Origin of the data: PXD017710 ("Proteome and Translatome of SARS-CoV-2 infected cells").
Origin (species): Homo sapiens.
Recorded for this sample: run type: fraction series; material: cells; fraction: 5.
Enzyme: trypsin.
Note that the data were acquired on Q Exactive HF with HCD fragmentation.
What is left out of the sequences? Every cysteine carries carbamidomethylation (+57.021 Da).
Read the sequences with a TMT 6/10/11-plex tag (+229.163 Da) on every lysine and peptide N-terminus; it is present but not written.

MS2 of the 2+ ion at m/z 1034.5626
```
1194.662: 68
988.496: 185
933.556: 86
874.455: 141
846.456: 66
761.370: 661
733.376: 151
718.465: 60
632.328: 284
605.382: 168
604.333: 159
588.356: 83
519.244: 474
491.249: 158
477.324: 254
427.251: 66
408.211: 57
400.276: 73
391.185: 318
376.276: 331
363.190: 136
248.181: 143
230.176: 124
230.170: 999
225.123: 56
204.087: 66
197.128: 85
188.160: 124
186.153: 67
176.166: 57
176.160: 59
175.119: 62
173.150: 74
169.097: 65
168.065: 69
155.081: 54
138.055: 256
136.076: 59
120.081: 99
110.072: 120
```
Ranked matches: {"CQ[+0.9840]LEINFNTLQTK": "almost certain, 99%"}
Formula: C85[13C]8H152N20[15N]2O28S
Calculated monoisotopic mass: 2067.1076 Da
Precursor error: +1.5 ppm
Intensity explained: 67%
Bond coverage: 10 of 12
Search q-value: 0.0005
Measured neutral mass: 2067.111 Da
What each peak is: 230.170 (tag ion); 761.370 (b4); 519.244 (b2); 376.276 (y1); 632.328 (b3); 477.324 (y2); 988.496 (b6); 605.382 (y3); 604.333 (a3); 491.249 (a2); 733.376 (a4); 874.455 (b5); 120.081 (imm. F); 933.556 (y6); 588.356 (y3-NH3); 1194.662 (y8); 846.456 (a5); 718.465 (y4)